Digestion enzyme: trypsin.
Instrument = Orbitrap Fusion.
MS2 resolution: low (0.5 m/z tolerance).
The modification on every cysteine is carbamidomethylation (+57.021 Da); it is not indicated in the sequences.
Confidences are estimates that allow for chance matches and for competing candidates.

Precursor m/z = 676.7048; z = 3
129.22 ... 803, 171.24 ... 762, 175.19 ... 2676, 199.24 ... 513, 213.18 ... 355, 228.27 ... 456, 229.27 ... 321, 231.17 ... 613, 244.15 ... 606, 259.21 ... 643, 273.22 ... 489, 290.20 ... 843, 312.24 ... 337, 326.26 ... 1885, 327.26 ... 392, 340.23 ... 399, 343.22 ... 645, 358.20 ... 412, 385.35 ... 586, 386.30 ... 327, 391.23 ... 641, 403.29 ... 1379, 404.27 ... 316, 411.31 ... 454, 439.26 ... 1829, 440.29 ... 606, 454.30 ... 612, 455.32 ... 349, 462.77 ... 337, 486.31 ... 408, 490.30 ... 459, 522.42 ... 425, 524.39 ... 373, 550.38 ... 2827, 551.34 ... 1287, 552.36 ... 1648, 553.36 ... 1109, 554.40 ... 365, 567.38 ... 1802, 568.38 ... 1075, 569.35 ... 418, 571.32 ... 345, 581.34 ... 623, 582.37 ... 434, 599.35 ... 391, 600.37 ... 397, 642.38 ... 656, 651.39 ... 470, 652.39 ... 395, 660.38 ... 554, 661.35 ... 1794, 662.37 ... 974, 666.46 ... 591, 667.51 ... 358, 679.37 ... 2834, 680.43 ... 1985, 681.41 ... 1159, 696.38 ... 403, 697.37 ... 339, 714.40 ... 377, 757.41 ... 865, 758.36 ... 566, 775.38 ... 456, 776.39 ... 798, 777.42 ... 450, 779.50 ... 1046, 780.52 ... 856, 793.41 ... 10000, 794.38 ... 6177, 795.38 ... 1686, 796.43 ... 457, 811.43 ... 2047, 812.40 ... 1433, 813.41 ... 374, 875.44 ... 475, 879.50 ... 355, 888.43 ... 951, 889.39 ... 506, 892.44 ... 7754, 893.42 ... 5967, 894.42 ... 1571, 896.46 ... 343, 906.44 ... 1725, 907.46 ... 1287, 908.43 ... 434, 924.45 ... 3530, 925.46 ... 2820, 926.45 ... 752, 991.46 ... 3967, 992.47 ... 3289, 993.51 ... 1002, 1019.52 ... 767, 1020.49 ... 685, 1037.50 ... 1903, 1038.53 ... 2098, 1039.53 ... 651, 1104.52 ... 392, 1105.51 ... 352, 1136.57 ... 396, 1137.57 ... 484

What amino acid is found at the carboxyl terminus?
R, arginine.

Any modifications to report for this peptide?
Nope.

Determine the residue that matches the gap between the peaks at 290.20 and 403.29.
The gap is 113.09, which matches leucine or isoleucine (L/I), residue mass 113.08.

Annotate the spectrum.
y1+ = 175.19 | y2+ = 290.20 | y3+ = 403.29 | y4+ = 550.38 | y6+ = 793.41 | y7+ = 892.44 | y8+ = 991.46 | y9+ = 1104.52 | b2+ = 259.21 | b3+ = 358.20 | b4+ = 486.31 | b6+ = 696.38 | b7+ = 811.43 | b8+ = 924.45 | b8++ = 462.77 | b9+ = 1037.50 | b10+ = 1136.57 | y5-H2O+ = 660.38 | y5-NH3+ = 661.35 | y6-H2O+ = 775.38 | b6-NH3+ = 679.37 | b8-H2O+ = 906.44 | a2+ = 231.17 | y3+ iso1 = 404.27 | y4+ iso1 = 551.34 | y5-NH3+ iso1 = 662.37 | y6+ iso1 = 794.38 | b8-H2O+ iso1 = 907.46

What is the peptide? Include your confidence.
EEVKPLDLLVVDQFIDR
Confidence in the match: 98%
Lower-ranked matches: none